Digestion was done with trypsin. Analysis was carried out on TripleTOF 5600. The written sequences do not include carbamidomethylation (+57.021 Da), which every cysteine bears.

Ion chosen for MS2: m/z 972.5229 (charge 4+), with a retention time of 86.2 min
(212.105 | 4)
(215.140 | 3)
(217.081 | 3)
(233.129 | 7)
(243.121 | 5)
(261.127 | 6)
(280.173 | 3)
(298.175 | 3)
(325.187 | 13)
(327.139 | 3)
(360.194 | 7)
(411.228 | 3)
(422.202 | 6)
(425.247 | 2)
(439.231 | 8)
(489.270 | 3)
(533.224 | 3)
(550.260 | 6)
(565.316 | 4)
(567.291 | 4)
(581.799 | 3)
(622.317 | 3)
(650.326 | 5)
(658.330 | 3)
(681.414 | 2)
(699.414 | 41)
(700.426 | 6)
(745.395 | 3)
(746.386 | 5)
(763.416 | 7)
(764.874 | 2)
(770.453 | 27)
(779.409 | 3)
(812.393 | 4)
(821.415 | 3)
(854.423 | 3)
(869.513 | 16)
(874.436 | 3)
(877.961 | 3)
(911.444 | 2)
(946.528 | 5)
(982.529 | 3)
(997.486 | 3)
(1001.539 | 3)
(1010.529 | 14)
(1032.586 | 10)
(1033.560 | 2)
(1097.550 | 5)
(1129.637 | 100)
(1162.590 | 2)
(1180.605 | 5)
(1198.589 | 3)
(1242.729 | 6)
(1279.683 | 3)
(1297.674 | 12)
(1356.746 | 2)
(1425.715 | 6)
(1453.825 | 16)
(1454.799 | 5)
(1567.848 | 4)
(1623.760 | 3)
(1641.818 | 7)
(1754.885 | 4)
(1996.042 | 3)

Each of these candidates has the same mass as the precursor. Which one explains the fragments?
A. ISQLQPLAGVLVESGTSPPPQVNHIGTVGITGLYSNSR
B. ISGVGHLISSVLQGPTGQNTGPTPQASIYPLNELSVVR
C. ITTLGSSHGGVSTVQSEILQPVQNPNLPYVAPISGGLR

C.

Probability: 99%
Fragment matches:
489.270  y5
699.414  y7
770.453  y8
869.513  y9
1032.586  y10
1129.637  y11
565.316  y11^2+
1242.729  y12
1356.746  y13
1453.825  y14
1567.848  y15
946.528  y18^2+
215.140  b2
854.423  b9
911.444  b10
1010.529  b11
1097.550  b12
1198.589  b13
1297.674  b14
1425.715  b15
1641.818  b17
821.415  b17^2+
1754.885  b18
877.961  b18^2+
1996.042  b20
681.414  y7-H2O
1001.539  y19-H2O^2+
298.175  b3-H2O
779.409  b8-H2O
1180.605  b13-H2O
1279.683  b14-H2O
812.393  b17-H2O^2+
982.529  a11
212.105  NP internal
217.081  SE internal
325.187  QPV internal
360.194  PYV internal
439.231  PVQN internal
650.326  PVQNPN internal